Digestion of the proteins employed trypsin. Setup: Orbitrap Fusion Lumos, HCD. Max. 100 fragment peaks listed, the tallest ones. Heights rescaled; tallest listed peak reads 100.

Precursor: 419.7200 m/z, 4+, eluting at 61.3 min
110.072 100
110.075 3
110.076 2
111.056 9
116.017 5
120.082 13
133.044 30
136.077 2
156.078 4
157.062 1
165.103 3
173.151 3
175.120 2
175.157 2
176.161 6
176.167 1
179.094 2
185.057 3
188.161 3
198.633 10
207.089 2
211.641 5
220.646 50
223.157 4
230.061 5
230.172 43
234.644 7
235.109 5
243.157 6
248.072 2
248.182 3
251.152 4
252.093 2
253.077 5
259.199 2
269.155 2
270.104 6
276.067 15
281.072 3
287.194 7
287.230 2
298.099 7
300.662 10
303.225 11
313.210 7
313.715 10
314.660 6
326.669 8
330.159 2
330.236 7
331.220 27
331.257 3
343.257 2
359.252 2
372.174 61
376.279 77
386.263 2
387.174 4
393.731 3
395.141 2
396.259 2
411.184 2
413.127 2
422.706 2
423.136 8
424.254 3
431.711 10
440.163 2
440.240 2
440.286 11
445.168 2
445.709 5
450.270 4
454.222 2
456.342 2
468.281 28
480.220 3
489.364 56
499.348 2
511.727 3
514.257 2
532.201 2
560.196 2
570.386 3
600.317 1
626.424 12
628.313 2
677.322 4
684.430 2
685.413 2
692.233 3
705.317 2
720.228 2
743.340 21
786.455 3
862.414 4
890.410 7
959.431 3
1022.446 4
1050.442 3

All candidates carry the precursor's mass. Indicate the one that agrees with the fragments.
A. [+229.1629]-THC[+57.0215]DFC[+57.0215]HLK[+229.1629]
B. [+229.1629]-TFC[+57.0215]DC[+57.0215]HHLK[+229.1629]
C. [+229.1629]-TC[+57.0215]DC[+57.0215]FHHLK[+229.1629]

Result: A, [+229.1629]-THC[+57.0215]DFC[+57.0215]HLK[+229.1629].

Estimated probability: 99%
Fragment matches: Imm-H at 110.072, y1 at 376.279, b4^2 at 372.174, y2 at 489.364, intact tag at 230.172, Imm-C(cam) at 133.044, b2 at 468.281, b1 at 331.220, b4 at 743.340, internal-C[+57.0215]D at 276.067, Imm-F at 120.082, y3 at 626.424, a1 at 303.225, a2 at 440.286, y3^2 at 313.715, internal-C[+57.0215]DF at 423.136, internal-HC[+57.0215] at 298.099, b2^2 at 234.644, b5 at 890.410, internal-HC[+57.0215]-CO at 270.104, b3^2 at 314.660, b5^2 at 445.709, b2-H2O at 450.270, internal-HL-CO at 223.157, a6 at 1022.446, a5 at 862.414, internal-HL at 251.152, y4^2 at 393.731, y4 at 786.455, b6 at 1050.442, b3 at 628.313, y1-NH3 at 359.252, internal-C[+57.0215]D-CO at 248.072, internal-FC[+57.0215]H at 445.168, internal-HC[+57.0215]DF at 560.196, internal-HC[+57.0215]D at 413.127, internal-C[+57.0215]HL at 411.184, a3 at 600.317